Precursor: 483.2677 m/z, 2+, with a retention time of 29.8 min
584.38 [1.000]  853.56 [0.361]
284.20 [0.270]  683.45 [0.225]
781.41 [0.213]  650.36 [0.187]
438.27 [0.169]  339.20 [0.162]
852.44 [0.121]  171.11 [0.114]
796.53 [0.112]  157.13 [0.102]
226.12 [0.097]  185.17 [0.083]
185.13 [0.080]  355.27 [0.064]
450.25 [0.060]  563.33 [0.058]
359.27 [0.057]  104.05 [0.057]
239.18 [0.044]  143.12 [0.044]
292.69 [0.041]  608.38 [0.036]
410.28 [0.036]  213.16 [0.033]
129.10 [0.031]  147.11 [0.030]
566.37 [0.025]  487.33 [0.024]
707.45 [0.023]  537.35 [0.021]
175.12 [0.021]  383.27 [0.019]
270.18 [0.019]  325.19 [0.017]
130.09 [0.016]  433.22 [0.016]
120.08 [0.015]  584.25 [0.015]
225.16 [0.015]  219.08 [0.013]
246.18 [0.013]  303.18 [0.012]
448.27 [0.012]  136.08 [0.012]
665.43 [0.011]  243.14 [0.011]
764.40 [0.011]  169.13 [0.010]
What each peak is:
104.05 → immonium M
120.08 → immonium F
157.13 → a2
175.12 → y1
185.13 → b2
303.18 → y2
433.22 → y3-NH3
450.25 → y3
563.33 → y4
650.36 → y5
781.41 → y6
852.44 → y7
Proposed peptides:
1. LAMSIFQR - 99%
Formula: C43H72N12O11S | Explained intensity: 22% | Cleavages seen: 7 of 7 | Precursor neutral mass: 964.521 Da
Probably mixed in: LGLVPQLVK/2 at m/z 483.82, with y1 147.11, b2 171.11, y2 246.18, b3 284.20, y3 359.27, b4 383.27, y4 487.33, y5 584.38, b6 608.38, y6 683.45, y7 796.53, y8 853.56

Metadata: organism=Desulfofundulus sp. TPOSR. Conditions of this sample: strain: TPOSR (DSM 110707); genome: GCF_011393055.1; material: cells; treatment: lactate (20 mM) as electron donor; time: mid-exponential phase. The enzyme used for digestion was trypsin. Instrument = Orbitrap Exploris 480; fragmentation = HCD.